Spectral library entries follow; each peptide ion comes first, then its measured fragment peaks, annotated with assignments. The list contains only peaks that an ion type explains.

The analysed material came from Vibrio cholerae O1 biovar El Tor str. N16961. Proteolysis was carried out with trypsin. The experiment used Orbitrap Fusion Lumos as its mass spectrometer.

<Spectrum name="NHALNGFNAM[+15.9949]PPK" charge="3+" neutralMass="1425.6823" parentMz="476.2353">
<productMz>120.081 341.218 129.102 607.294 244.165 673.334 147.113 323.147 110.071 609.338 252.108 436.233 559.291 130.086 656.306 590.268 306.117 488.254 550.275 172.071</productMz>
<I>100.0 76.0 47.1 36.1 32.6 26.5 21.3 20.9 19.6 19.4 19.4 16.4 14.9 13.7 9.4 8.3 7.0 7.0 6.4 5.4</I>
<ann>"imm(F)" "y3" "y1-H2O" "b6" "y2" "y6" "y1" "b3" "imm(H)" "y6-CH4SO" "b2" "b4" "y5" "y1-NH3" "y6-NH3" "b6-NH3" "b3-NH3" "y4" "b5" "internal-NG"</ann>
</Spectrum>
Reliability: confident

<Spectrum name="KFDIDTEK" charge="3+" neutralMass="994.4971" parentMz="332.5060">
<productMz>129.103 147.113 391.198 258.142 130.087 377.204 120.081 373.188 474.222 374.170 492.234 476.287 276.160 102.055 101.107 248.176 504.279 363.201</productMz>
<I>100.0 61.3 58.7 40.3 39.9 36.4 27.8 20.8 20.1 18.1 17.7 16.7 12.8 10.6 10.0 9.1 7.4 6.6</I>
<ann>"y1-H2O" "y1" "b3" "y2-H2O" "y1-NH3" "y3" "imm(F)" "b3-H2O" "y4-H2O" "b3-NH3" "y4" "a4" "y2" "imm(E)" "a1" "a2" "b4" "a3"</ann>
</Spectrum>
Reliability: confident

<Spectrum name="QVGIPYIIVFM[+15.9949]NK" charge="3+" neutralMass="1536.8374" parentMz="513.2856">
<productMz>120.081 654.329 555.259 767.412 658.357 267.149 129.103 398.241 136.076 590.331 147.113 261.158 703.415 771.442 491.261 380.230 640.347 285.156 261.124 408.188 233.129 473.315 374.207 880.495 200.140 130.087 495.298 641.338 753.428 630.362 228.134 344.193 244.130</productMz>
<I>100.0 87.3 83.6 71.0 59.0 52.5 40.7 40.3 34.8 34.3 33.1 32.6 30.9 28.8 27.2 23.2 22.9 22.9 21.9 21.8 21.4 17.3 16.8 16.4 14.9 14.7 14.7 13.8 12.0 11.8 11.3 9.7 9.2</I>
<ann>"imm(F)" "y5" "y4" "y6" "b6" "b3-H2O" "y1-H2O" "b4" "imm(Y)" "y5-CH4SO" "y1" "y2" "y6-CH4SO" "b7" "y4-CH4SO" "b4-H2O" "b6-H2O" "b3" "internal-PY" "y3" "internal-PY-CO" "internal-IIVF" "internal-IPY" "y7" "a2" "y1-NH3" "b5" "b6-NH3" "b7-H2O" "a6" "b2" "y3-CH4SO" "y2-NH3"</ann>
</Spectrum>
Reliability: confident

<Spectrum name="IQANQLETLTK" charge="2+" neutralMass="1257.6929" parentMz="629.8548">
<productMz>1017.558 242.150 946.522 564.307 462.293 225.123 591.336 704.421 129.103 248.161 147.113 1128.594 313.187 314.145 832.480 1145.622 1000.538 130.087 999.547 215.138 538.264 361.244 101.071 427.226 815.460 200.103 102.055 214.155</productMz>
<I>100.0 46.0 25.3 20.6 17.6 16.6 16.4 15.6 14.9 13.9 13.0 12.1 10.8 8.9 8.0 7.7 7.0 6.6 6.6 6.4 6.0 6.0 5.9 5.6 5.0 4.9 4.3 3.8</I>
<ann>"y9" "b2" "y8" "y10-H2O 2+" "y4" "b2-NH3" "y5" "y6" "y1-H2O" "y2" "y1" "y10-NH3" "b3" "internal-QAN" "y7" "y10" "y9-NH3" "y1-NH3" "y9-H2O" "internal-TL" "b5-NH3" "y3" "imm(Q)" "b4" "y7-NH3" "internal-QA" "imm(E)" "a2"</ann>
</Spectrum>
Reliability: confident

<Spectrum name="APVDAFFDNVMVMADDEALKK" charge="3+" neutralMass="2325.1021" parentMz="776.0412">
<productMz>1020.503 889.470 1250.620 1119.573 977.435 104.053 1076.504 120.081 169.097 129.103 863.405 818.425 141.103 147.113 383.194 312.157 601.297 703.392 197.129 454.227 275.207 1207.542 675.337 588.372 286.139 169.133</productMz>
<I>100.0 89.1 65.6 63.9 57.9 51.2 47.6 47.1 35.6 33.1 30.7 29.1 25.8 24.9 24.5 23.6 20.8 19.0 18.9 16.4 16.3 16.1 15.3 15.3 15.0 14.8</I>
<ann>"y9" "y8" "y11" "y10" "b9" "imm(M)" "b10" "imm(F)" "b2" "y1-H2O" "b8" "y7" "a2" "y1" "b4" "internal-PVD" "b6" "y6" "internal-PV" "b5" "y2" "b11" "y12 2+" "y5" "internal-VDA" "internal-PV-CO"</ann>
</Spectrum>
Reliability: confident